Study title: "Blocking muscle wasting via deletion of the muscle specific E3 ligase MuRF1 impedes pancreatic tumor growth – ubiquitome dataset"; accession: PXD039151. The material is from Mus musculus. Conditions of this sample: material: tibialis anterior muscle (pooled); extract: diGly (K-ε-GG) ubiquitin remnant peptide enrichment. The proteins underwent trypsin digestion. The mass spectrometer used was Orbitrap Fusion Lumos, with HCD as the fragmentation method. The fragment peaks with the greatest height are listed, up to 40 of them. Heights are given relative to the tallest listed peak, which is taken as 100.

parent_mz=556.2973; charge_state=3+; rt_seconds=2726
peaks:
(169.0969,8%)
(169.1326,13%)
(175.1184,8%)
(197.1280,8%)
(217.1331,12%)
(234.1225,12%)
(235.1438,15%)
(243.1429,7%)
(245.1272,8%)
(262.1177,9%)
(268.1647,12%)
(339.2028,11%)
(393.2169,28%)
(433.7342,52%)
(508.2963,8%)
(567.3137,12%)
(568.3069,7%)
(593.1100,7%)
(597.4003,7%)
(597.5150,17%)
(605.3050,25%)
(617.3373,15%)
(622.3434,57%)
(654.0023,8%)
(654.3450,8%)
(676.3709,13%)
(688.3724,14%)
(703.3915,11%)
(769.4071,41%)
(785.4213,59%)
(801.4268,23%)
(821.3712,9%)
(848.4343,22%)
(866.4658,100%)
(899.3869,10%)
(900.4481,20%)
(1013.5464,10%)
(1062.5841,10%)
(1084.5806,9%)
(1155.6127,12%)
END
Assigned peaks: y1 (175.1184), y4 (508.2963), y6 (622.3434), y7 (769.4071), y8 (866.4658), y8^2+ (433.7342), y10 (1062.5841), y13^2+ (703.3915), b2 (262.1177), b5 (605.3050), b7 (801.4268), a2 (234.1225), internal PV-28 (169.1326), internal PV (197.1280), internal PF-28 (217.1331), internal NK (243.1429), internal PF (245.1272)
Possible sequences:
  NFNKTPVPFGGPHVR - 0.99
Modifications: none
Calculated mass: 1665.8740 Da
Precursor error: -2.3 ppm
Bonds covered: 7 of 14
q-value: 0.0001
From protein: Myozenin-3 (Myoz3, Q8R4E4)
Residues: 187-201
Precursor neutral mass: 1665.870 Da
Order not fixed by the main ion series: N1-F2, N3-T5, P6-V7, P12-V14